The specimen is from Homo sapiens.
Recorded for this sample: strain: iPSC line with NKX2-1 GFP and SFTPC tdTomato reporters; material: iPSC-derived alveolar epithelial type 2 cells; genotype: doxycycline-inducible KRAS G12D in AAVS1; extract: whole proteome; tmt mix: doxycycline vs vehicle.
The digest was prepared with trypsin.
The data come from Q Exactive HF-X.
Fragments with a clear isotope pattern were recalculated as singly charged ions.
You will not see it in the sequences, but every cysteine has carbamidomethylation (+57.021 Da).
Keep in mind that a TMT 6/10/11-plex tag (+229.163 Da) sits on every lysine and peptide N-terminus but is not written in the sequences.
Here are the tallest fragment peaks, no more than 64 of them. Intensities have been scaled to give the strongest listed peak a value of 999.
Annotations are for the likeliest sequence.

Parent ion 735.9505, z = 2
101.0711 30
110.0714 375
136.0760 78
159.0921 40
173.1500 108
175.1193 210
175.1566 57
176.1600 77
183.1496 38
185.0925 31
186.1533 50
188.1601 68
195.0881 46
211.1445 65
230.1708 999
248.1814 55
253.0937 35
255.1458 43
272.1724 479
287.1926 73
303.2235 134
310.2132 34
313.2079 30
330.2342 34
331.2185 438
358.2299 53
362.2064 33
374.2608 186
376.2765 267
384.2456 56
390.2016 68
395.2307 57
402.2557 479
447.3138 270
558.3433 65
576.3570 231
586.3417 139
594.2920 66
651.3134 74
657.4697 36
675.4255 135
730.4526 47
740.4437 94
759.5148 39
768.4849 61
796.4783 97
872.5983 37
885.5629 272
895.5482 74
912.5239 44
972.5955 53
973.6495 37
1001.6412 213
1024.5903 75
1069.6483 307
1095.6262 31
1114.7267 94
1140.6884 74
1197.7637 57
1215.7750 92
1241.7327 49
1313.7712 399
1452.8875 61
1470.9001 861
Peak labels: y1 +K at 376.2765, y2 +A at 447.3138, y3 +E at 576.3570, y4 +V at 675.4255, y6 +PL at 885.5629, y7 +S at 972.5955, y8 +P at 1069.6483, y9 +A at 1140.6884, b1 +T at 331.2185, b2 +A at 402.2557, b4 +PS at 586.3417, b6 +PL at 796.4783, b7 +V at 895.5482, b8 +E at 1024.5903, b9 +A at 1095.6262, y3-H2O at 558.3433, b2-H2O at 384.2456, a1 at 303.2235, a2 at 374.2608, a6 at 768.4849, p at 1470.9001, internal PLV at 310.2132, internal PSPL at 395.2307, tag ion at 230.1708
Best candidate: TAPSPLVEAK
Conf.: very high, 99%
Modifications: only the fixed ones
Formula: C61[13C]8H117N13[15N]2O19
Mass error: +0.4 ppm
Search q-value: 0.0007
Protein's organism: Homo sapiens
Measured neutral mass: 1469.886 Da
Stretches of unproven order: P5-L6